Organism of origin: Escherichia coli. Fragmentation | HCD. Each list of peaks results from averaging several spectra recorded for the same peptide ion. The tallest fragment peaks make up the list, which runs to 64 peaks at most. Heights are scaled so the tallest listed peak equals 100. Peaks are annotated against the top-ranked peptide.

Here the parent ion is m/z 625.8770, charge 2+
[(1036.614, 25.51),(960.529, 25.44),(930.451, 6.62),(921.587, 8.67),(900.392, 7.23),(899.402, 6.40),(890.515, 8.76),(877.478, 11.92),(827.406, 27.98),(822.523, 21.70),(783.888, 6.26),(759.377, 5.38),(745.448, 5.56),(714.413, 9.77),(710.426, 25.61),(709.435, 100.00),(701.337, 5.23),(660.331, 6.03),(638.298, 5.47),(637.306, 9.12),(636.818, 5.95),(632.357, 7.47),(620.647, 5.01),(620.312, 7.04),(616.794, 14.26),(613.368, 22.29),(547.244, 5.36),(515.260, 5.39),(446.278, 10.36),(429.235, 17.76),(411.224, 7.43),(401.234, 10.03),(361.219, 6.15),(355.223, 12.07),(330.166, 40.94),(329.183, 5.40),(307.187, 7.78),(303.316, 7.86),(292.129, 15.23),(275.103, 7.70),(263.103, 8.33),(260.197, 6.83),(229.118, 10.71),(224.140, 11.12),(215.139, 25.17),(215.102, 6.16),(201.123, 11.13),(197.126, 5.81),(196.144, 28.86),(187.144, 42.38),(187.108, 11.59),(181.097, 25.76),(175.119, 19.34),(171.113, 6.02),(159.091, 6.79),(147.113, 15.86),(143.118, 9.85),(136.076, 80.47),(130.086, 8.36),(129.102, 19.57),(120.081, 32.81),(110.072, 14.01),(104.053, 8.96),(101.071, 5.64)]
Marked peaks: Imm-Q 101.07, y1 175.12, a2 187.14, b2-H2O 197.13, b2 215.14, b3 330.17, y6^2+ 355.22, a4 401.23, b4-H2O 411.22, b4 429.24, y6 709.44, y6 iso1 710.43, y7 822.52, y8 921.59, y9 1036.61
Best candidate: TLDVLPPQVLR
Confidence: 99%
Matched intensity: 38%
Backbone bonds with an ion: 5 of 10
Residues the ladder does not order: T1-L2, P6-L10